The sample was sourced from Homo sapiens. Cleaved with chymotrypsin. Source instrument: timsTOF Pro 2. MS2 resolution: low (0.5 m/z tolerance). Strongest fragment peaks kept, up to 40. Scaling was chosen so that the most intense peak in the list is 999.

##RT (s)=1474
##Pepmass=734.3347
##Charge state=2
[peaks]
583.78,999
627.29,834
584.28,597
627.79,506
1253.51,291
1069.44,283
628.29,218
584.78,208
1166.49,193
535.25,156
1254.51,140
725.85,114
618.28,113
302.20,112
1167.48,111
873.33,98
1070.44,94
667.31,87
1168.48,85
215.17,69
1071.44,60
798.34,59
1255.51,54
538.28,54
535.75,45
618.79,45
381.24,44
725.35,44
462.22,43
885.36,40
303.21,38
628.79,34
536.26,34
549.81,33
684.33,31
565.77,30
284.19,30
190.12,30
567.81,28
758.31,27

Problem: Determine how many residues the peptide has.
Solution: 13 residues.

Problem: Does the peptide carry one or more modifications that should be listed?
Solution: No, none.

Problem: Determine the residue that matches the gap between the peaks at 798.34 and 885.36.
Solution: Subtraction gives 87.02, which matches the residue mass of serine (S) (87.03).

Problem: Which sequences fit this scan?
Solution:
* TISPPSSMEEDKF: near certain

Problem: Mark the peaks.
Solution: 215.17 b2, 284.19 b3-H2O, 302.20 b3, 381.24 b4-H2O, 535.25 y9^2, 538.28 y4, 583.78 y10^2, 618.28 y11-H2O^2, 627.29 y11^2, 667.31 y5, 725.35 precursor-H2O^2, 798.34 y6, 885.36 y7, 1069.44 y9, 1070.44 y9 M+1, 1166.49 y10, 1167.48 y10 M+1, 1253.51 y11, 1254.51 y11 M+1

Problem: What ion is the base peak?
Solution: The ion y10^2 accounts for m/z 583.78: the last 10 residues (PPSSMEEDKF), charge 2+.